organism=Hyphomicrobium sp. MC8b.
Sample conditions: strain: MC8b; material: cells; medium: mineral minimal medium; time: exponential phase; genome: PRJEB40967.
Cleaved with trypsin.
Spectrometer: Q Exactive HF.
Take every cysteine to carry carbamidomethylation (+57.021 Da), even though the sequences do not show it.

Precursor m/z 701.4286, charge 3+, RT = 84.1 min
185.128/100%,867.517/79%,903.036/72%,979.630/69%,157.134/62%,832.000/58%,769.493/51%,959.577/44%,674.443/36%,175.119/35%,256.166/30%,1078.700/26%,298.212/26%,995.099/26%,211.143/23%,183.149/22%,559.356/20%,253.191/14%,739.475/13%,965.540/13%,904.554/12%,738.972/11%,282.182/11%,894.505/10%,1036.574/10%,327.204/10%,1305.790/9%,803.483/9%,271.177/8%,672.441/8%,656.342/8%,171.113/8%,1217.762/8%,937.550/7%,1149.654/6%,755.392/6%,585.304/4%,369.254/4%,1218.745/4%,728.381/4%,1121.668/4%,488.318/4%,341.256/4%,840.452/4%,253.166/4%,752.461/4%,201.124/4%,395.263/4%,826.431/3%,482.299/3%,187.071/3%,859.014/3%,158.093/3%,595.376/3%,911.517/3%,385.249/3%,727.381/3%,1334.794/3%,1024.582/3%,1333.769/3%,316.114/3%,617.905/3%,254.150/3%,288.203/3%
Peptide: no confident match